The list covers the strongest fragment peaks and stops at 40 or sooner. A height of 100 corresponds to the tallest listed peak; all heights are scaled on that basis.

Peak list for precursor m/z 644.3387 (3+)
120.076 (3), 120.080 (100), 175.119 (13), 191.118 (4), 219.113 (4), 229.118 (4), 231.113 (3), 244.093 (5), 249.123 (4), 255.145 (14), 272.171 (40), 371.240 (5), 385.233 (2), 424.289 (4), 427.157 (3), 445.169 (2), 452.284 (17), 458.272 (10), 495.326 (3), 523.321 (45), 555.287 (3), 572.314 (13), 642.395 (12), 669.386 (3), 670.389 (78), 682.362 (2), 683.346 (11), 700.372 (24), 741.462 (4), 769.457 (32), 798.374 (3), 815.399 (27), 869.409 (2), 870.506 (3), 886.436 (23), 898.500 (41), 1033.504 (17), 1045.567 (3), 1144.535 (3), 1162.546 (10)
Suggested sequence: (+304.21)-FAFVEFADQNSVPR
Match confidence: firm
Could also be: none found
PTMs: a TMTpro tag on the N-terminus
Molecular formula: C83[13C]7H132N20[15N]2O25
Intensity explained: 97%
Organism: Homo sapiens
Order not shown by the fragments: none
Peak assignments: immonium F at 120.080; y1 at 175.119; int. AF-CO at 191.118; int. AF at 219.113; int. VE at 229.118; int. DQ at 244.093; y2-NH3 at 255.145; y2 at 272.171; y3 at 371.240; a1 at 424.289; int. DQNS at 445.169; b1 at 452.284; y4 at 458.272; a2 at 495.326; b2 at 523.321; y5-NH3 at 555.287; y5 at 572.314; a3 at 642.395; b3 at 670.389; y6-H2O at 682.362; y6-NH3 at 683.346; y6 at 700.372; a4 at 741.462; b4 at 769.457; y7-NH3 at 798.374; y7 at 815.399; y8-NH3 at 869.409; a5 at 870.506; y8 at 886.436; b5 at 898.500; y9 at 1033.504; b6 at 1045.567; y10-H2O at 1144.535; y10 at 1162.546

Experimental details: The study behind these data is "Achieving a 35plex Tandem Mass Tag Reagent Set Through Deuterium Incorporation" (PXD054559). The sample was prepared from Homo sapiens. Sample details: material: cells. Protein cleavage by trypsin. Peptides were fragmented with HCD.